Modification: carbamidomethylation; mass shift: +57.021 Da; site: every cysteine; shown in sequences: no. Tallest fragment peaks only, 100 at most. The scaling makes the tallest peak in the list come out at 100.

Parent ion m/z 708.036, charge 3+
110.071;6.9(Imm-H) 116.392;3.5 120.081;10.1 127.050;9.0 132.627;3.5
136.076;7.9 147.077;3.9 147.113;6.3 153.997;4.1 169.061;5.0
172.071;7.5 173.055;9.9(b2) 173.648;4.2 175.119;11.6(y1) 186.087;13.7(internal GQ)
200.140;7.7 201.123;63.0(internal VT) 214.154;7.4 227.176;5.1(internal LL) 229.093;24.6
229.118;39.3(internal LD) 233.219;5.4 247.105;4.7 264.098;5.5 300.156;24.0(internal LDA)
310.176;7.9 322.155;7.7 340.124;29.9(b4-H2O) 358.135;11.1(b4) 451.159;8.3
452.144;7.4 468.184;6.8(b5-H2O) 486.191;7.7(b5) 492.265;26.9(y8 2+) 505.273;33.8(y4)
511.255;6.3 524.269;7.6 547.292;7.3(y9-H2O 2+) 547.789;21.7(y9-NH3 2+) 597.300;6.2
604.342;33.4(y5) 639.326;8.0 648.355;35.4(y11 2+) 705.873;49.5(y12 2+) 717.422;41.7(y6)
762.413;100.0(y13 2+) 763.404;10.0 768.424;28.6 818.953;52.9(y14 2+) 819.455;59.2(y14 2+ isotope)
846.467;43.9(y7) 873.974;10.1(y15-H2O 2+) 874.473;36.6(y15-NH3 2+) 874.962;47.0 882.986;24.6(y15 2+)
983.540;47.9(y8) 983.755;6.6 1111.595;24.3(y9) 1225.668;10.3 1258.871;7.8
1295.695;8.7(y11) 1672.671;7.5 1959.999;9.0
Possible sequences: {"GDGQQLLDALQHELVTTQR": "99%"}
Mods: none
Calculated monoisotopic mass: 2121.0814 Da
Share of listed intensity explained: 74%
Measured neutral mass: 2121.086 Da
Order not fixed by the main ion series: G1-D2, G3-Q4, A9-L10, T16-Q18

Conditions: The sample was sourced from Homo sapiens. Tandem mass spectra were obtained by HCD.